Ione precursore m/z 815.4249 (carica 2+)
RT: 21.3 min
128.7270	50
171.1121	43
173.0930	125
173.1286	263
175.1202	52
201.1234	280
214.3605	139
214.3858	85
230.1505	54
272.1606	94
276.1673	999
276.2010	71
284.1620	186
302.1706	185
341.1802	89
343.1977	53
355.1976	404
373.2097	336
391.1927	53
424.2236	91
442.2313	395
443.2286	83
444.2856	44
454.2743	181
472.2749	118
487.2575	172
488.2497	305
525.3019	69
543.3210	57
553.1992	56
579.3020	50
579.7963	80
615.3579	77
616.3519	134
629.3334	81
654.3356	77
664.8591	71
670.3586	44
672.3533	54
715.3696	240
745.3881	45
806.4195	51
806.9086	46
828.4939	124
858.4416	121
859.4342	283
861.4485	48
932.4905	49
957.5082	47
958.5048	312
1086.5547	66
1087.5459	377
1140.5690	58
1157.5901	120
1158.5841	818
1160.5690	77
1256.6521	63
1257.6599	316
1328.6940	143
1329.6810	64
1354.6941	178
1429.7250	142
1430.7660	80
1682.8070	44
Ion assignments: internal-AV = 171.11; internal-TA = 173.09; a2 = 173.13; y1 = 175.12; b2 = 201.12; internal-TAV = 272.16; y2 = 276.17; b3-H2O = 284.16; b3 = 302.17; internal-TAVA = 343.20; b4-H2O = 355.20; b4 = 373.21; y3 = 391.19; internal-KPN(deam)T = 442.23; a5 = 444.29; b5-H2O = 454.27; b5 = 472.27; y4 = 488.25; b6-H2O = 525.30; b6 = 543.32; y10++ = 579.80; y5 = 616.35; y11++ = 629.33; b7-H2O = 654.34; y12++ = 664.86; b7 = 672.35; y13++ = 715.37; y6 = 745.39; prec-H2O++ = 806.42; prec-NH3++ = 806.91; y7 = 859.43; y8 = 958.50; y9 = 1087.55; y10-H2O = 1140.57; y10 = 1158.58; y11 = 1257.66; y12 = 1328.69; b13 = 1354.69; y13 = 1429.73
Peptide matches:
* SITAVAEVNEKPN(deam)TR (almost certain, 99%)
PTMs: deamidation on N13; Formula: C68H116N20O26; Mass error: -1.1 ppm; Share of listed intensity explained: 80%; Protein match: Regucalcin (rgn, Q6TLF6); Measured neutral mass: 1628.835 Da

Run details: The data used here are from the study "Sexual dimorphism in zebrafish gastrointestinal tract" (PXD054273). The specimen is from Danio rerio. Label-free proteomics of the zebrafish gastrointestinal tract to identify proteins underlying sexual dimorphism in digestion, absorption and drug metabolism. The sample: material: gastrointestinal tract. The protein sample was treated with trypsin for digestion. Which instrument and fragmentation? Q Exactive HF and HCD.